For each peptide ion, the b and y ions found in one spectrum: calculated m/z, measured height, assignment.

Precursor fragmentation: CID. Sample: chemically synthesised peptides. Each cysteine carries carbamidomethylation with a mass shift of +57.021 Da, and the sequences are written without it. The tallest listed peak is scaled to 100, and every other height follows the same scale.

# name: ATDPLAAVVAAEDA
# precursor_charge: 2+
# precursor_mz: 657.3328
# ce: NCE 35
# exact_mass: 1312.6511
205.082(4.9) y2
288.119(7.4) b3
334.124(11.1) y3
385.172(3.7) b4
405.162(12.3) y4
476.199(39.5) y5
498.256(12.3) b5
569.293(35.8) b6
575.267(92.6) y6
640.330(100.0) b7
674.336(85.2) y7
739.398(92.6) b8
745.373(30.9) y8
816.410(12.3) y9
838.467(65.4) b9
909.504(18.5) b10
929.494(2.5) y10
980.541(17.3) b11
1026.547(3.7) y11
1109.584(8.6) b12

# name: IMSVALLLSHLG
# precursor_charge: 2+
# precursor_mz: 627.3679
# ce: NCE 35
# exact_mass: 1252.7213
189.123(10.0) y2
245.132(2.9) b2
320.195(2.9) y6^2+
326.182(62.8) y3
332.164(5.7) b3
413.214(22.9) y4
431.232(5.7) b4
461.790(2.9) y9^2+
502.269(10.0) b5
526.298(32.9) y5
533.310(31.4) b10^2+
570.826(22.9) y11^2+
589.852(42.8) b11^2+
615.353(32.9) b6
639.382(8.6) y6
728.438(25.7) b7
752.466(15.7) y7
823.504(10.0) y8
841.522(42.8) b8
922.572(7.1) y9
928.554(35.7) b9
1009.604(1.4) y10
1065.613(100.0) b10
1140.645(1.4) y11

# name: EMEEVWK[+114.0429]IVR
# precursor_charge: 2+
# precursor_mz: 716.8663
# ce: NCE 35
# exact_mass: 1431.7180
261.090(4.0) b2
274.187(17.0) y2
387.271(33.0) y3
390.133(6.0) b3
408.248(3.0) y5^2+
457.782(6.0) y6^2+
519.176(9.0) b4
522.303(4.0) y7^2+
523.734(1.0) b7^2+
586.825(19.0) y8^2+
618.244(19.0) b5
629.409(59.0) y4
629.810(14.0) b9^2+
652.345(12.0) y9^2+
804.323(13.0) b6
815.489(100.0) y5
914.557(31.0) y6
1043.600(15.0) y7
1046.461(9.0) b7
1159.545(9.0) b8
1172.642(9.0) y8
1258.614(18.0) b9
1303.683(1.0) y9